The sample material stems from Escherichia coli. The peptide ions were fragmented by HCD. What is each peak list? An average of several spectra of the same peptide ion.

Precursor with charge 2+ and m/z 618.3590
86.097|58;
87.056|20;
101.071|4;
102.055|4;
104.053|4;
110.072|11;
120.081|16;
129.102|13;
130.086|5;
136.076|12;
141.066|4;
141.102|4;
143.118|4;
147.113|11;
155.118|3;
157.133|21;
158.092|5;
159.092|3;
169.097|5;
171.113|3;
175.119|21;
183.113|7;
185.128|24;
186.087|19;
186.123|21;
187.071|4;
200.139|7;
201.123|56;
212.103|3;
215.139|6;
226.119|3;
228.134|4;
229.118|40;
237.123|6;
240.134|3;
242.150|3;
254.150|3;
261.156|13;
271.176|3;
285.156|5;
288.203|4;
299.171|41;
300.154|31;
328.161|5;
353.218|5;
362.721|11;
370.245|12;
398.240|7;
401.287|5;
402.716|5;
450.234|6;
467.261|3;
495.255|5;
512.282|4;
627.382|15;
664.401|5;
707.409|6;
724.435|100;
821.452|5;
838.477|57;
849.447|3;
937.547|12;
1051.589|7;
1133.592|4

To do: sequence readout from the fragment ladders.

With a charge of 2+, the precursor at m/z 618.3590 amounts to 1234.703 Da as a neutral molecule.

y ions, from the C-terminus, starting at water plus a proton (19.018):
y1 175.119: +156.101 = R
y2 288.203: +113.084 = L/I
y3 401.287: +113.084 = L/I
y5 627.382: +226.095 = possibly E + P
y6 724.435: +97.053 = P
y7 838.477: +114.042 = N
y8 937.547: +99.070 = V
y9 1051.589: +114.042 = N
Subtract the last y ion from the whole peptide (MH+): 184.12 = possibly A + L/I

Stepping through the b ions from the N-terminus, beginning from a proton (1.007):
b2 185.128: +184.121 = possibly A + L/I
b3 299.171: +114.043 = N
b4 398.240: +99.069 = V
b5 512.282: +114.042 = N

From these steps alone: <gap 184.121>NVNP<gap 226.095>LLR. Read L as L or I.

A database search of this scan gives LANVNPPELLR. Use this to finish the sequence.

- LA: calculated 184.121, observed 184.121
- PE: calculated 226.095, observed 226.095
Peptide mass: 1234.703 Da (calculated).

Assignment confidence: confident
Labelled peaks: {"L/I immonium": 86.097, "N immonium": 87.056, "E immonium": 102.055, "a2": 157.133, "y1-NH3": 158.092, "y1": 175.119, "b2": 185.128, "internal-AN": 186.087, "internal-NP": 212.103, "a3": 271.176, "internal-ANV": 285.156, "y2": 288.203, "b3": 299.171, "internal-NVN": 328.161, "y6 2+": 362.721, "a4": 370.245, "b4": 398.240, "y3": 401.287, "b5-NH3": 495.255, "b5": 512.282, "y5": 627.382, "y6-NH3": 707.409, "y6": 724.435, "y7-NH3": 821.452, "y7": 838.477, "y8": 937.547, "y9": 1051.589}